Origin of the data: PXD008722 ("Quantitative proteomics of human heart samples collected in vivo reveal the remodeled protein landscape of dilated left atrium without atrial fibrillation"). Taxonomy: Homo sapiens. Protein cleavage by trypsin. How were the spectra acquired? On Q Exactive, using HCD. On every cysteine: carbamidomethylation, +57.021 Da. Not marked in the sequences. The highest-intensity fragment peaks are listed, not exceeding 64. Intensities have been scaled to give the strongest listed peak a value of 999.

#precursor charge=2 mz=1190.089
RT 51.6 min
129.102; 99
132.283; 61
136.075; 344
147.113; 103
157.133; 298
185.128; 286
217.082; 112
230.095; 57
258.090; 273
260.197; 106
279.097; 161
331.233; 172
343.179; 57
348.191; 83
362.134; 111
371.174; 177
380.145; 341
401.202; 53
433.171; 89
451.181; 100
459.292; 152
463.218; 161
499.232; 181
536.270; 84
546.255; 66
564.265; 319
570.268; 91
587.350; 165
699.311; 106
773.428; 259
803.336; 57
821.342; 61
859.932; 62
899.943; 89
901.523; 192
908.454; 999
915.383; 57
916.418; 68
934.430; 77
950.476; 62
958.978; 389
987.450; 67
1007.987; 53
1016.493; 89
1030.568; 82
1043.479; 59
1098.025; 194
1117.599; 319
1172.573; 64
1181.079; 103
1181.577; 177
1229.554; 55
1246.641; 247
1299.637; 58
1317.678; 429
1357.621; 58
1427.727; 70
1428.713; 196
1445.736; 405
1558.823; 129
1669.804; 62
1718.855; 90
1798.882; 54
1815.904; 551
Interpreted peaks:
- 147.11: y1 +K
- 260.20: y2 +L
- 331.23: y3 +A
- 459.29: y4 +Q
- 587.35: y5 +Q
- 773.43: y6 +W
- 901.52: y7 +K
- 1030.57: y8 +E
- 1117.60: y9 +S
- 1246.64: y10 +E
- 1317.68: y11 +A
- 1445.74: y12 +Q
- 1558.82: y13 +I
- 1718.86: y14 +C
- 859.93: y14^2
- 1815.90: y15 +P
- 908.45: y15^2
- 958.98: y16^2 +T
- 1016.49: y17^2 +D
- 1098.03: y18^2 +Y
- 185.13: b2 +AI
- 348.19: b3 +Y
- 463.22: b4 +D
- 564.27: b5 +T
- 821.34: b7 +PC
- 934.43: b8 +I
- 129.10: y1-H2O
- 1427.73: y12-H2O
- 1428.71: y12-NH3
- 1798.88: y15-NH3
- 899.94: y15-NH3^2
- 1007.99: y17-NH3^2
- 546.26: b5-H2O
- 803.34: b7-H2O
- 916.42: b8-H2O
- 157.13: a2
- 536.27: a5
- 1181.08: precursor-H2O^2
- 1181.58: precursor-NH3^2
- 217.08: internal-DT
- 230.10: internal-PC-CO
- 258.09: internal-PC
- 279.10: internal-YD
- 362.13: internal-YDT-H2O
- 371.17: internal-PCI
- 380.15: internal-YDT
- 499.23: internal-PCIQ
- 570.27: internal-PCIQA
- 699.31: internal-PCIQAE
- 136.08: Y immonium
Best match: AIYDTPCIQAESEKWQQALK (confidence 99%)
Mods: only the fixed ones
Monoisotopic mass: 2378.1576 Da
Matched intensity: 91%
Taxon: Homo sapiens
Residues whose order the peaks leave open: A1-I2